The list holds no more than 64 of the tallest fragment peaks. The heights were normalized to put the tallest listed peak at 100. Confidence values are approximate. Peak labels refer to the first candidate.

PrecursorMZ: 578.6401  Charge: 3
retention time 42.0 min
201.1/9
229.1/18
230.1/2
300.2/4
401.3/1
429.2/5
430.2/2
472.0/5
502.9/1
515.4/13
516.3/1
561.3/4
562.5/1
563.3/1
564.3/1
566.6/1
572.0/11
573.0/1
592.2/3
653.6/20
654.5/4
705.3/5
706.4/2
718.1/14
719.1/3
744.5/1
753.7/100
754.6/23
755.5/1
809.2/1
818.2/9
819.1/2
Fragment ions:
  472.0 y(8)++
  515.4 y(9)++ +S
  572.0 y(10)++ +L
  653.6 y(11)++ +Y
  718.1 y(12)++ +E
  753.7 y(13)++ +A
  818.2 y(14)++ +E
  229.1 b(2)+ +VE
  300.2 b(3)+ +A
  429.2 b(4)+ +E
  592.2 b(5)+ +Y
  705.3 b(6)+ +L
  201.1 a(2)+
  430.2 b(4)+ isotope
  706.4 b(6)+ isotope
Sequence: VEAEYLSPLDKSQVR [secure]
Modified residues: none
Elemental formula: C76H124N20O26
Matched intensity: 81%
Source protein: Zinc finger protein 217 (ZNF217, O75362)
Residues: 100-114

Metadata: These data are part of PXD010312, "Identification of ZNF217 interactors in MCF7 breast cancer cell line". Sample: Homo sapiens. MCF7 cells crosslinked and processed for RIME; immunoprecipitation with anti-ZNF217 antibody (Abcam ab48133), on-bead digestion, LC-MS/MS on LTQ Orbitrap. The sample: strain: MCF7; material: cells; treatment: pull-down with anti-ZNF217 antibody (RIME). Enzyme: trypsin. Precursors were fragmented using CID; instrument: LTQ Orbitrap. Fragments were measured at unit resolution, so match them within 0.5 m/z.